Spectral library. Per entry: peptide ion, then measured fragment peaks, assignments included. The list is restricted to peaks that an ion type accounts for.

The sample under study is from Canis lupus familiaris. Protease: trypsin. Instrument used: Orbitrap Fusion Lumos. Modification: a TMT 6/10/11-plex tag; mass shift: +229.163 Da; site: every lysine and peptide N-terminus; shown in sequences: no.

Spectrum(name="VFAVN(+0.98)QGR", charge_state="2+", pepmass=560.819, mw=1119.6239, Mz=[120.0810, 158.0922, 175.1186, 230.1701, 232.1400, 301.2433, 329.2393, 360.2000, 476.3078, 547.3462, 646.4137, 761.4361, 792.3995, 889.5046], intensity=[6, 22, 26, 100, 32, 28, 16, 13, 20, 35, 23, 12, 26, 14], label=["imm F", "y1-NH3", "y1", "intact tag", "y2", "a1", "b1", "y3", "b2", "b3", "b4", "b5", "y7", "b6"])
How sure: strong

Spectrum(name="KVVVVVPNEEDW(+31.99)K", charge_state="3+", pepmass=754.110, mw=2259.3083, Mz=[230.1698, 341.1465, 376.2751, 541.8879, 577.3195, 589.7812, 594.3452, 709.3705, 785.5655, 884.6331, 967.4604, 983.7021, 1081.4976, 1178.5530], intensity=[62, 5, 16, 9, 7, 5, 15, 6, 65, 100, 10, 82, 9, 33], label=["intact tag", "internal PNE", "y1", "b6++", "y2-NH3", "y7++", "y2", "y3", "b3", "b4", "y5", "b5", "y6", "y7"])
How sure: strong

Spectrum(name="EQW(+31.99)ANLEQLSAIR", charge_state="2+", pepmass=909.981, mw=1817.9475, Mz=[158.0920, 175.1183, 230.1696, 271.1759, 331.2162, 359.2121, 446.2713, 487.2735, 559.3570, 687.4146, 705.3389, 748.3838, 776.3740, 890.4199, 1003.5043, 1132.5472, 1315.6599, 1460.7544], intensity=[11, 52, 100, 12, 30, 36, 14, 17, 13, 14, 28, 15, 15, 58, 22, 32, 31, 16], label=["y1-NH3", "y1", "intact tag", "y2-NH3", "a1", "b1", "y4", "b2", "y5", "y6", "b3", "a4", "b4", "b5", "b6", "b7", "y11-NH3", "y12"])
How sure: strong

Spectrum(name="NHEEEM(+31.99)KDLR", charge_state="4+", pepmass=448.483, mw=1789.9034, Mz=[102.0547, 110.0711, 158.0927, 175.1190, 230.1704, 241.1402, 271.1772, 288.2033, 293.0797, 297.1487, 305.6615, 316.2189, 344.2136, 361.6684, 380.7474, 403.2298, 434.7051, 453.2775, 462.2643, 463.2614, 464.2463, 473.2927, 481.2728, 501.9102, 516.2162, 582.3031, 610.3160, 636.3233, 646.8214, 739.3563, 765.3655, 1052.5616, 1181.6067, 1310.6492], intensity=[18, 41, 4, 29, 51, 24, 11, 100, 3, 4, 9, 15, 75, 3, 3, 4, 5, 83, 5, 5, 13, 7, 40, 3, 3, 3, 4, 8, 4, 11, 11, 9, 20, 7], label=["imm E", "imm H", "y1-NH3", "y1", "intact tag", "b2++", "y2-NH3", "y2", "internal EM(+31.99)", "b3-NH3++", "b3++", "a1", "b1", "b4-NH3++", "y4++", "y3", "b5++", "a2", "y5++", "b2-H2O", "b2-NH3", "internal KD", "b2", "b8+++", "b6++", "y7-H2O++", "b3", "internal M(+31.99)KD", "y8-H2O++", "b4", "internal EM(+31.99)KD", "y6", "y7", "y8"])
How sure: strong

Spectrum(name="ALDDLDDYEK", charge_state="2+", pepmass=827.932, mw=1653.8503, Mz=[136.0752, 230.1697, 273.2122, 301.2071, 344.1451, 376.2756, 386.2958, 414.2908, 505.3186, 529.3184, 644.3448, 668.3821, 757.4299, 783.4094, 818.9327, 872.4569, 898.4333, 987.4825, 1011.5190, 1126.5459, 1150.5449, 1241.5748, 1279.5872, 1354.6560], intensity=[3, 100, 18, 47, 7, 57, 8, 15, 22, 43, 69, 55, 12, 30, 10, 34, 6, 62, 33, 24, 7, 17, 13, 12], label=["imm Y", "intact tag", "a1", "b1", "internal LDD", "y1", "a2", "b2", "y2", "b3", "b4", "y3", "b5", "y4", "p-H2O++", "b6", "y5", "b7", "y6", "y7", "b8", "y8", "b9", "y9"])
How sure: very strong